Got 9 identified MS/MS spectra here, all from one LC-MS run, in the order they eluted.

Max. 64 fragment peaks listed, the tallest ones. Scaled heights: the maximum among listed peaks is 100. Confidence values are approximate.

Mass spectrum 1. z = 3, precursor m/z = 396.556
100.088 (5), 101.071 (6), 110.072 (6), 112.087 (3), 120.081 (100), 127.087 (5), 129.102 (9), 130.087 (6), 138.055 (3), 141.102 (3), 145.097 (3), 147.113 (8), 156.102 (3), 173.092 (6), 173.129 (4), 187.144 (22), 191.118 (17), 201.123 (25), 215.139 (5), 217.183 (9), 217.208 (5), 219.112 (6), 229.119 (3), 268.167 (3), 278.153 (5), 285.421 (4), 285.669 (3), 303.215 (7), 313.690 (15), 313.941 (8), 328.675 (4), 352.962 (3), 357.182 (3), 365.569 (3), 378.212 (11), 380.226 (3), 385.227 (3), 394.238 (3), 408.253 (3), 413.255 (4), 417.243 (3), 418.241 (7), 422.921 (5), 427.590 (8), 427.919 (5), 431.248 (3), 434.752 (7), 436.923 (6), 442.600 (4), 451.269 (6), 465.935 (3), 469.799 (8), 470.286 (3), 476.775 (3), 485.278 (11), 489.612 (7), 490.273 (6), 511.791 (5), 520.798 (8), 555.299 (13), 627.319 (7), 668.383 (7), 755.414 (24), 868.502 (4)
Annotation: immonium H 110.07, immonium R-17 112.09, immonium F 120.08, y1-18 129.10, y1-17 130.09, int. AT-28 145.10, y1 147.11, int. AT 173.09, int. LS-28 173.13, int. TL-28 187.14, a2 191.12, int. LS 201.12, int. TL 215.14, b2 219.11, y4^2+ 278.15, y2 303.22, y6^2+ 378.21, y3 418.24, y7^2+ 434.75, int. LSLH 451.27, y8^2+ 485.28, y9-18^2+ 511.79, y9^2+ 520.80, y4 555.30, y5 668.38, y6 755.41, y7 868.50
Possible sequences: {"FATLSLHDRK": "high, 99%"}

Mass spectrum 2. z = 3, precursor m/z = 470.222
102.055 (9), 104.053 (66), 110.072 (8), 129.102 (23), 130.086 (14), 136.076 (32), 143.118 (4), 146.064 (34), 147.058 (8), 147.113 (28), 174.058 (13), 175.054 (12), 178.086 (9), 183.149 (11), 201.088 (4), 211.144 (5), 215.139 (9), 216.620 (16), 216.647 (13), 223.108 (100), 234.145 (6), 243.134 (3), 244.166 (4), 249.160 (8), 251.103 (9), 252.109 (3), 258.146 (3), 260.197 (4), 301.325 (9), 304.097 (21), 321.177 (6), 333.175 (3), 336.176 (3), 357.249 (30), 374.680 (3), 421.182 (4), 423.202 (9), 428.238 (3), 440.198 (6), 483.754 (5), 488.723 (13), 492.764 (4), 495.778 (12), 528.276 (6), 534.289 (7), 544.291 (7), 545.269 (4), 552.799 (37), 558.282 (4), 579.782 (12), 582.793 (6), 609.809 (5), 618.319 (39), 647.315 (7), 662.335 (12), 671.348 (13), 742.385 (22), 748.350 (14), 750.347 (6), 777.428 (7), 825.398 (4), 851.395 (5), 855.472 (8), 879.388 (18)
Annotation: immonium E 102.06, immonium H 110.07, y1-18 129.10, y1-17 130.09, immonium Y 136.08, y1 147.11, a2 223.11, y2 234.15, b2 251.10, int. CAE 304.10, y3 321.18, y6^2+ 336.18, y8^2+ 428.24, y9-18^2+ 483.75, y9^2+ 492.76, y10^2+ 528.28, y5 534.29, y11^2+ 579.78, y6 671.35, y7 742.39, y8 855.47
Possible sequences: {"SYCAEIAHNVSSK": "high, 99%"}

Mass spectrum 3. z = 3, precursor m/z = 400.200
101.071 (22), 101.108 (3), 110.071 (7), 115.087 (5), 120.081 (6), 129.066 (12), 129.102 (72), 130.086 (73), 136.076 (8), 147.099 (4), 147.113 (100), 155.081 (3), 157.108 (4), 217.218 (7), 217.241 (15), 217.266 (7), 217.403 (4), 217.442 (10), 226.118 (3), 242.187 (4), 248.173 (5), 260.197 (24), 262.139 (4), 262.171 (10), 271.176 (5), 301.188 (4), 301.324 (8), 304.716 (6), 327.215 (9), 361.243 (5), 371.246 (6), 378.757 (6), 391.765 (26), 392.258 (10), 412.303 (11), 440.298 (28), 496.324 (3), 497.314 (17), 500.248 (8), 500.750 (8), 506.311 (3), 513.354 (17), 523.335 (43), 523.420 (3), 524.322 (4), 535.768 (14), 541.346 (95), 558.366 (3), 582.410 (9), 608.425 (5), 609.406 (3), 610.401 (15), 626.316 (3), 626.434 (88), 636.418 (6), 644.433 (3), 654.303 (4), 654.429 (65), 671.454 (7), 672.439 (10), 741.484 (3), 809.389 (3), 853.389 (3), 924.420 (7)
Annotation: a2 101.07, immonium K 101.11, immonium F 120.08, b2 129.07, y1-18 129.10, y1-17 130.09, y1 147.11, y2 262.14, y8^2+ 500.25, y8^2+ M+1 500.75, y9^2+ 535.77
Possible sequences: {"GAAAERFFSDK": "fairly high, 90%"}

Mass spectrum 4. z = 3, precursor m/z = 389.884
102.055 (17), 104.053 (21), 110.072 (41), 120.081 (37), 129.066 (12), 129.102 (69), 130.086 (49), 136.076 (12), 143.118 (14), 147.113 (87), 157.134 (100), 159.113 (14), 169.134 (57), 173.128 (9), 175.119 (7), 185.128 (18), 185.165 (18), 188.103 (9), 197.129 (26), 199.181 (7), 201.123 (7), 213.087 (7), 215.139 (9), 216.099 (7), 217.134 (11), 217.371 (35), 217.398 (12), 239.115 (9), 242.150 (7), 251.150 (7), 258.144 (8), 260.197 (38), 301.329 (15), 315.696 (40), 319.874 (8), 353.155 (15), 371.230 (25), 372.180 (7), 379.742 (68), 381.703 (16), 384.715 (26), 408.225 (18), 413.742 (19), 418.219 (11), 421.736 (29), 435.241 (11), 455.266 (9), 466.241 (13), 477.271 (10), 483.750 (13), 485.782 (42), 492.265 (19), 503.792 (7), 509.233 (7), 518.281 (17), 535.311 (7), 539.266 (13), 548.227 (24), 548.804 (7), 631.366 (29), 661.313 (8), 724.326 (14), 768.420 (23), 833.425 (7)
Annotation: immonium E 102.06, immonium H 110.07, y1-18 129.10, y1-17 130.09, y1 147.11, a2 157.13, b2 185.13, y2 260.20, int. NTH 353.16, y3-18 371.23, y6^2+ 384.72, y7^2+ 435.24, int. LNTH 466.24, y8-17^2+ 483.75, y8^2+ 492.27, int. HIEE 509.23, y4 518.28, y9^2+ 548.80, y5 631.37, y6 768.42
Possible sequences: {"ALNTHIEELK": "high, 99%"}

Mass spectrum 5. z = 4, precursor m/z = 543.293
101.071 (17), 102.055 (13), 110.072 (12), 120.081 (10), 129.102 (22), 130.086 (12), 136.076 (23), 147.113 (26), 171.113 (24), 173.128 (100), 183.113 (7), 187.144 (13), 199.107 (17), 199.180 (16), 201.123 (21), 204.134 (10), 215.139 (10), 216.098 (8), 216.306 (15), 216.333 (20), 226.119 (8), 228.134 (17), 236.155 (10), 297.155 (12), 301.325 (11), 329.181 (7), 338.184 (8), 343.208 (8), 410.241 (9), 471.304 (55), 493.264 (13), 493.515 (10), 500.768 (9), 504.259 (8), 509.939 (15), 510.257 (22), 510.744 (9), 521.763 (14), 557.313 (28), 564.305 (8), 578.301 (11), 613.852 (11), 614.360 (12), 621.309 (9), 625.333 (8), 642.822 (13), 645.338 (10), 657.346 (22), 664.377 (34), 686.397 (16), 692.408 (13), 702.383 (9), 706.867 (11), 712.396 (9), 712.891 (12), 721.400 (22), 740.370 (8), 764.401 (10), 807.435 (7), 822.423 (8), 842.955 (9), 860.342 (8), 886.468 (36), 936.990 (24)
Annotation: immonium Q 101.07, immonium E 102.06, y1-18 129.10, y1-17 130.09, y1 147.11, a2 173.13, b2-18 183.11, b2 201.12, y4^2+ 236.16, int. QPA 297.16, y4 471.30, y18^4+ 493.26, y18^4+ M+1 493.52, y18^3+ 657.35, y6 686.40, y14^2+ 807.44, y15^2+ 842.96, y16^2+ 886.47, y17^2+ 936.99
Possible sequences: {"SLPTSAEERISALESQPARK": "fairly high, 90%"}

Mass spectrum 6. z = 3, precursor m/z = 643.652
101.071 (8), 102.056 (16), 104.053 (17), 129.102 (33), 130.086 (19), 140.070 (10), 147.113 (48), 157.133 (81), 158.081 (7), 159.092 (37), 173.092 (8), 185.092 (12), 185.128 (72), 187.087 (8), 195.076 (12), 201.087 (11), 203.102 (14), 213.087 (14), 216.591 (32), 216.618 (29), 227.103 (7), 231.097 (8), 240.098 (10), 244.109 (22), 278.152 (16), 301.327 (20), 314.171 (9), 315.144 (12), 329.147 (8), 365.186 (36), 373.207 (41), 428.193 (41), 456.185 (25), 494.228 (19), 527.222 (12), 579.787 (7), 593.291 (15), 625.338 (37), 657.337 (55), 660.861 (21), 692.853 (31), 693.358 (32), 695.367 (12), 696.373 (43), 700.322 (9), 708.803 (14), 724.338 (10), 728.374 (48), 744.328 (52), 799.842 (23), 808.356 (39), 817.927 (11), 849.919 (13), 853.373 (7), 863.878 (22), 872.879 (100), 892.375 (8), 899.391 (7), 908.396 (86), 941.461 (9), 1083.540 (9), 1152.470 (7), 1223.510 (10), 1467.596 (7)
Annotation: a1 102.06, immonium M 104.05, y1-18 129.10, y1-17 130.09, y1 147.11, immonium W 159.09, a2 203.10, b2-18 213.09, b2 231.10, int. GWA 315.14, y3 373.21, b4-18 456.19, b5-18 527.22, y12-64^2+ 625.34, y12^2+ 657.34, y13^2+ 692.85, y13^2+ M+1 693.36, y7 695.37, y14-64^2+ 696.37, y14^2+ 728.37, y16-64^2+ 817.93, y16^2+ 849.92
Possible sequences: {"ETGWAAPFM(+15.99)RAPPGAPEK": "fairly high, 90%"}
Likely co-fragmented peptide: LAEQAERYDEMVESMK, charge 3, m/z 643.63; its peaks: b2 185.13, y2 278.15, b3 314.17, y3 365.19, y4 494.23, y5 593.29, y6 724.34, y7 853.37

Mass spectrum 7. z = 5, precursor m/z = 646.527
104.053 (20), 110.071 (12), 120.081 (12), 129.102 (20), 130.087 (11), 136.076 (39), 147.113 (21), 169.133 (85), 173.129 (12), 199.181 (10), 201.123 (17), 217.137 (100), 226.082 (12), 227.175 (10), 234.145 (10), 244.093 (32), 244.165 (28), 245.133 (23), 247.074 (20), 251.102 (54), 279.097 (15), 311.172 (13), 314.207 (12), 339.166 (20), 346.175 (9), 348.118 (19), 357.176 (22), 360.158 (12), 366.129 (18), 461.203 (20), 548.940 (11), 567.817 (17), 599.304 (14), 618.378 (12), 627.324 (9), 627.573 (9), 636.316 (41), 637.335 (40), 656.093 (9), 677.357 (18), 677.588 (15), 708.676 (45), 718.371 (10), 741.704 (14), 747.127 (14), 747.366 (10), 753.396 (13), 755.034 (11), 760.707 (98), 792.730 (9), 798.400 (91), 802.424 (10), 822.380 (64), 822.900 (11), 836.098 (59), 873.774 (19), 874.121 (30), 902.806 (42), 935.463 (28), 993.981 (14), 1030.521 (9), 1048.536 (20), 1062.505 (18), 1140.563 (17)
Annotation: immonium M 104.05, immonium H 110.07, y1-18 129.10, y1-17 130.09, immonium Y 136.08, y1 147.11, int. SL-28 173.13, int. LL-28 199.18, int. SL 201.12, a2 217.14, int. LL 227.18, y2 234.15, int. DQ 244.09, b2 245.13, int. MD 247.07, int. YS 251.10, int. DY 279.10, int. SLL 314.21, int. DYS-18 348.12, int. IDQ 357.18, b3 360.16, int. DYS 366.13, y14^3+ 548.94, y18^3+ 708.68, y19^3+ 741.70, y20^3+ 760.71, y21^3+ 798.40, y14^2+ 822.90, y22^3+ 836.10, y24^3+ 902.81, y17^2+ 993.98, y18^2+ 1062.51, y20^2+ 1140.56
Possible sequences: {"IMDYSLLLGVHNIDQQERERQAEGAQSK": "fairly high, 90%"}

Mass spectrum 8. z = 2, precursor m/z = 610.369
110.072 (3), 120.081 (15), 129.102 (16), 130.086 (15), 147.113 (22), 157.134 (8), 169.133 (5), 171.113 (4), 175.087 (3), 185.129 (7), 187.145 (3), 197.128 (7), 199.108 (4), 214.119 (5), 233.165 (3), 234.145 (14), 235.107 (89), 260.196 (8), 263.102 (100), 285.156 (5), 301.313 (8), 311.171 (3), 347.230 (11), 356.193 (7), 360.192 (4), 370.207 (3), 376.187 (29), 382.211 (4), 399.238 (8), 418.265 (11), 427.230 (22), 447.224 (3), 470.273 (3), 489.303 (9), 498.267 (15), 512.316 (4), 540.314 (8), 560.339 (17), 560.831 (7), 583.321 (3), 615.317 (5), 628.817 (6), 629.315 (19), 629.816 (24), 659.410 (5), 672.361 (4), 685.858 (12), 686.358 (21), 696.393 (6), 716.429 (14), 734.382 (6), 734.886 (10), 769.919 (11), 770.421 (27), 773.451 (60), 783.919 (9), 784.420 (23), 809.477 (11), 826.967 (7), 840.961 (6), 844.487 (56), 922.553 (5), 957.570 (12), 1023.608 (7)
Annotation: y1-18 129.10, y1-17 130.09, y1 147.11, a2 169.13, b2 197.13, y10^2+ 560.83, y6 696.39, y7 809.48, y8 922.55, y9 1023.61
Possible sequences: {"VPTIILSVSYK": "fairly high, 90%"}
Likely co-fragmented peptide: DFLAGGVAAAISK, charge 2, m/z 610.34; its peaks: y2 234.15, b2 263.10, y3 347.23, b3 376.19, y4 418.27, b4 447.22, y5 489.30, y6 560.34, y7 659.41, y8 716.43, y9 773.45, y10 844.49, y11 957.57

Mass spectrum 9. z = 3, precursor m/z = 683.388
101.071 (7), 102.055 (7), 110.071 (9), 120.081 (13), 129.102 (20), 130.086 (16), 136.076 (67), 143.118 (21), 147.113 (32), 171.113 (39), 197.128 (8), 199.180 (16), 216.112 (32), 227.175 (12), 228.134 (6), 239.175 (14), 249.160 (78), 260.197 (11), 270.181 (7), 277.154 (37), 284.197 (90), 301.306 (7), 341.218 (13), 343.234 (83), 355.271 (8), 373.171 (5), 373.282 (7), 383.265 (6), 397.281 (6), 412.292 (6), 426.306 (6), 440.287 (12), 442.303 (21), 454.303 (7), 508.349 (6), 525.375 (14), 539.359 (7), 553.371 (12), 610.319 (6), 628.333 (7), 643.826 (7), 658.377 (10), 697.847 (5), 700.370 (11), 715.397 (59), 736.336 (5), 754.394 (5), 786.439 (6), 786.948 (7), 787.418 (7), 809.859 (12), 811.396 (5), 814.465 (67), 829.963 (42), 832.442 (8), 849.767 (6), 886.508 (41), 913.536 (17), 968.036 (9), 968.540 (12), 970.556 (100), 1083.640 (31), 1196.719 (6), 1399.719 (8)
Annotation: immonium Q 101.07, immonium E 102.06, immonium F 120.08, y1-18 129.10, y1-17 130.09, immonium Y 136.08, y1 147.11, a2 249.16, y2 260.20, b2 277.15, y3-18 355.27, y3 373.28, y14^2+ 829.96, y15^2+ 886.51, y16^2+ 968.04, y16^2+ M+1 968.54
Possible sequences: {"LYLSQNQISRFPVELIK": "fairly high, 90%"}
Likely co-fragmented peptide: GILLGVVGTDVPVK, charge 2, m/z 683.92; its peaks: b2 171.11, b3 284.20, y3 343.23, b4 397.28, y4 442.30, b5 454.30, b6 553.37, y6 658.38, y7 715.40, y8 814.47, y9 913.54, y10 970.56, y11 1083.64, y12 1196.72

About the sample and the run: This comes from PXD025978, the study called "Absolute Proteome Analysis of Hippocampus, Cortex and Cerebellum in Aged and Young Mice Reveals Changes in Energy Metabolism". The material is from Mus musculus. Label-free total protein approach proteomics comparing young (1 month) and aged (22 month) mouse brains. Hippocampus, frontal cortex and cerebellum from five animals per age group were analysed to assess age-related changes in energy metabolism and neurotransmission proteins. Conditions of this sample: strain: C57BL/10J; extract: SDS lysate, MED FASP LysC and trypsin digest. Digestion: trypsin. Fragmentation was carried out by HCD, with Q Exactive HF as the instrument.